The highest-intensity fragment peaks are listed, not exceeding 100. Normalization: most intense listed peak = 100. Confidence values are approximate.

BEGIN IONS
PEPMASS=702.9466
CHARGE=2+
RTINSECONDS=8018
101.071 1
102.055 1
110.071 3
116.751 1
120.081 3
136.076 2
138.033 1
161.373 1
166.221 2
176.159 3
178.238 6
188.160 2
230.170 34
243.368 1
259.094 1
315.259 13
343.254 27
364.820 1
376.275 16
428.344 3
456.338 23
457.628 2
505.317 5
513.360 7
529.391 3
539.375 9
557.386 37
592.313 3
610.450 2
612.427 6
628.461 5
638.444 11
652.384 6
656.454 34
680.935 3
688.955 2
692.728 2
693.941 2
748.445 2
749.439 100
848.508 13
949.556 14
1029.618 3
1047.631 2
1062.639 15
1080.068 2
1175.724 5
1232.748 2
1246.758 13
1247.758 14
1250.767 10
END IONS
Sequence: [TMT6plex]-LLTVPFEK[TMT6plex]
Match confidence: 99%
Calculated mass: 1403.8794 Da
Mass error: -0.5 ppm
Bonds covered: 7 of 7
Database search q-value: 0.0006
Protein: 6-phosphogluconolactonase (PGLS, A0ABI8AAT1)
Measured neutral mass: 1403.879 Da
Explained peaks: imm(E) 102.055, imm(F) 120.081, tag ion 230.170, a1 315.259, b1 343.254, y1 376.275, a2 428.344, b2 456.338, y2 505.317, a3 529.391, b3-H2O 539.375, b3 557.386, a4 628.461, b4-H2O 638.444, y3 652.384, b4 656.454, prec-H2O(2+) 693.941, y4 749.439, y5 848.508, y6 949.556, b7 1029.618, y7 1062.639

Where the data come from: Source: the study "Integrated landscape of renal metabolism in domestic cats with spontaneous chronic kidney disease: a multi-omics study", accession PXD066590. Sampled organism(s): Felis catus. Experimental condition: material: kidney medulla. The peptides come from proteins digested with trypsin. MS/MS acquired on Orbitrap Fusion Lumos.